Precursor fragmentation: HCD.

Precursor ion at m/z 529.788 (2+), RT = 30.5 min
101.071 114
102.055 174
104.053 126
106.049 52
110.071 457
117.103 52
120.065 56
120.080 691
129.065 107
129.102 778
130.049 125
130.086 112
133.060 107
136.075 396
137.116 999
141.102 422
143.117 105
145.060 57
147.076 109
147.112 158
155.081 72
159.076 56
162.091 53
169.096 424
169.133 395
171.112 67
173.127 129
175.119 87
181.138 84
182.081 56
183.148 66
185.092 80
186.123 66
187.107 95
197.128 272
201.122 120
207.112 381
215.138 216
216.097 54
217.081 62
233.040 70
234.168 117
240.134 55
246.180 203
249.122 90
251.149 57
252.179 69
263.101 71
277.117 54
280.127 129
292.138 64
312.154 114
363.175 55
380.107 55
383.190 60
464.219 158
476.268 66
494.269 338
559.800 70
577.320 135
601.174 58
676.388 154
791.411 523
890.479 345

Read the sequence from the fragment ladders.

In neutral form, the 2+ precursor at m/z 529.788 has a mass of 1057.561 Da.

Series: y; read from: C-terminus; start: water plus a proton (19.018):
y1 147.112: +128.094 = K
y2 246.180: +99.068 = V
y4 476.268: +230.088 = possibly E + T
y5 577.320: +101.052 = T
y6 676.388: +99.068 = V
y7 791.411: +115.023 = tentatively D
y8 890.479: +99.068 = V
From the last y ion to the intact peptide (MH+): 168.09 = possibly A + P

b ladder, starting at 1.007 for a proton, read from the N-terminus:
b2 169.096: +168.089 = possibly A + P
b4 383.190: +214.094 = possibly D + V

These singly charged ions give only part of the sequence: {168.089}V{115.023}VT{230.088}VK.

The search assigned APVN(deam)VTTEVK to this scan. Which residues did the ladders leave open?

168.089 = AP (calculated 168.090)
115.023 = N(deam) (calculated 115.027)
230.088 = TE (calculated 230.090)
Calculated mass 1057.566 Da; observed 1057.561 Da.

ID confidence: firm, 99%
Assignments: 102.055 (immonium E), 129.102 (y1-18), 130.086 (y1-17), 141.102 (a2), 147.112 (y1), 169.096 (b2), 246.180 (y2), 312.154 (int. PVN(deam)), 383.190 (b4), 476.268 (y4), 494.269 (y9^2+), 577.320 (y5), 676.388 (y6), 791.411 (y7), 890.479 (y8)